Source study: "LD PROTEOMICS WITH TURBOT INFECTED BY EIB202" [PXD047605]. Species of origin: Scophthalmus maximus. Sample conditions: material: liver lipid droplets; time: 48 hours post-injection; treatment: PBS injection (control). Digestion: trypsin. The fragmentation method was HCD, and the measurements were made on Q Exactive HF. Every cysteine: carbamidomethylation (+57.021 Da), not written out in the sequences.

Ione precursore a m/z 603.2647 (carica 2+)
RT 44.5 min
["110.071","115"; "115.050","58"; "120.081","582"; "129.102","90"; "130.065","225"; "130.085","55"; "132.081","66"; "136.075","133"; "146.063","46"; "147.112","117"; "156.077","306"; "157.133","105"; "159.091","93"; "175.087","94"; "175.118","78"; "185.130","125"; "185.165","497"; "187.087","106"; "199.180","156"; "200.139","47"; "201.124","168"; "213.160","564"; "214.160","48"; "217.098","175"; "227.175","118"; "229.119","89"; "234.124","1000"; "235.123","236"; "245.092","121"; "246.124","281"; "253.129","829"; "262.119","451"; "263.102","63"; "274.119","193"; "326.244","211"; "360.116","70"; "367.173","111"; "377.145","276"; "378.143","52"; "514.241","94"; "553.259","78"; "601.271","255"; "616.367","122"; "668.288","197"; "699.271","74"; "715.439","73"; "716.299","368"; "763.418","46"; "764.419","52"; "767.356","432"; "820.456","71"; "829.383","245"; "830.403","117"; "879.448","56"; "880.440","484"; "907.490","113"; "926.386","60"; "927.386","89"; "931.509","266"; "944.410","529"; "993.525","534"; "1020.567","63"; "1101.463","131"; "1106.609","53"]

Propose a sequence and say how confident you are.
NFDLDSFNPH
Posterior probability: 99%

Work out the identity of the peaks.
H immonium: 110.071
F immonium: 120.081
y1: 156.077
DL-CO internal: 201.124
DL internal: 229.119
a2: 234.124
b2-NH3: 245.092
y2: 253.129
b2: 262.119
FD internal: 263.102
b3-NH3: 360.116
y3: 367.173
b3: 377.145
y4: 514.241
y5: 601.271
y6-NH3: 699.271
y6: 716.299
y7: 829.383
y8-NH3: 927.386
y8: 944.410

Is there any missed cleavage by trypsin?
There are none.

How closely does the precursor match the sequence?
Calculated m/z 603.2647 implies an error of 0.0 ppm.

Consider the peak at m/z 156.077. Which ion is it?
The peak at m/z 156.077 is the ion y1, which here means the last residue (H), charge 1+.

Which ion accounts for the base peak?
m/z 234.124: a2, the first 2 residues (NF), charge 1+, minus CO.